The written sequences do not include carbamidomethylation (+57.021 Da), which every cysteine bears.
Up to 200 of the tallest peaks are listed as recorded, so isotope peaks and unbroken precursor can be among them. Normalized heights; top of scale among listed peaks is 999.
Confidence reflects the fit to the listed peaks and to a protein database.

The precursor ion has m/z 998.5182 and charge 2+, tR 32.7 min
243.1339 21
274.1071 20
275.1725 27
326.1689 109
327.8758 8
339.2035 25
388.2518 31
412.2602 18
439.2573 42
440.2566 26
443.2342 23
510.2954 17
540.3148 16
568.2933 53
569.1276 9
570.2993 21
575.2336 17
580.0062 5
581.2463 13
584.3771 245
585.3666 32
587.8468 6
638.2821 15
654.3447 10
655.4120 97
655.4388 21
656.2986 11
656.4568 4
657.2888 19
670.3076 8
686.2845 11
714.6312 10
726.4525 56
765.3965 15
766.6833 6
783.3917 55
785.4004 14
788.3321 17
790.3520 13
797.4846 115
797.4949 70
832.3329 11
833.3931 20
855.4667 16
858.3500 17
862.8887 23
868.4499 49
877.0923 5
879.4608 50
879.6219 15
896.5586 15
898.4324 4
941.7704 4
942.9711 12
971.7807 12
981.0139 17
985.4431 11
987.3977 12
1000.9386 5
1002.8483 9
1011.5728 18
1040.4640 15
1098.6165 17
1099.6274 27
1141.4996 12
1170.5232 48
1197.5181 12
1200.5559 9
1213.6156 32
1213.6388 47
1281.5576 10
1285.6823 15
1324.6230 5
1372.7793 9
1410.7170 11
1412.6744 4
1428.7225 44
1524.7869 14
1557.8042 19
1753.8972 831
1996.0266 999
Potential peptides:
- IEPVEGSADSDVAAAPVLQK (prob. 0.99)
Molecular formula: C86H142N22O32 | Calculated monoisotopic mass: 1995.0161 Da | Precursor mass error: +2.9 ppm | Matched intensity: 77% | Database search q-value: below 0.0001 | From protein: Conserved domain protein (BruAb1_0660, Q57E99) | Position in protein: 87-106 | Neutral mass: 1995.022 Da | Stretches of unproven order: I1-E2, P3-V4, G6-A8, P16-V17, Q19-K20
Peak identities: 243.1339 b2, 275.1725 y2, 326.1689 int(EPV), 339.2035 int(AAPV), 388.2518 y3, 439.2573 b4, 440.2566 b4 13C, 568.2933 b5, 584.3771 y5, 655.4120 y6, 726.4525 y7, 783.3917 b8, 797.4846 y8, 868.4499 y18-H2O(2+), 896.5586 y9, 898.4324 b9, 985.4431 b10, 1011.5728 y10, 1098.6165 y11, 1213.6388 y12, 1410.7170 y15-H2O, 1412.6744 b15, 1428.7225 y15, 1557.8042 y16, 1753.8972 y18, 1996.0266 precursor

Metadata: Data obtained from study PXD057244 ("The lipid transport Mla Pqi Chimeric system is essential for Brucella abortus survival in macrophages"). Sample source (organism): Brucella abortus. The study characterises Mpc, a lipid transport complex with homology to the Mla and Pqi systems, in Brucella abortus, looking at its roles in envelope stress tolerance, macrophage survival and outer membrane vesicle lipid composition. This proteomics dataset is a Strep-tag pull-down of MpcA from a strain carrying chromosomal MpcA-StrepTag, used to identify its interaction partners. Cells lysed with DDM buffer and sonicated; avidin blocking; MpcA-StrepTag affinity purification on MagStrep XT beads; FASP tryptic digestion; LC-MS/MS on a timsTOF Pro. Recorded for this sample: material: cell lysate; extract: Strep-tag affinity pull-down of MpcA (MagStrep XT beads). Protein digestion was performed with trypsin. These spectra were measured on timsTOF Pro.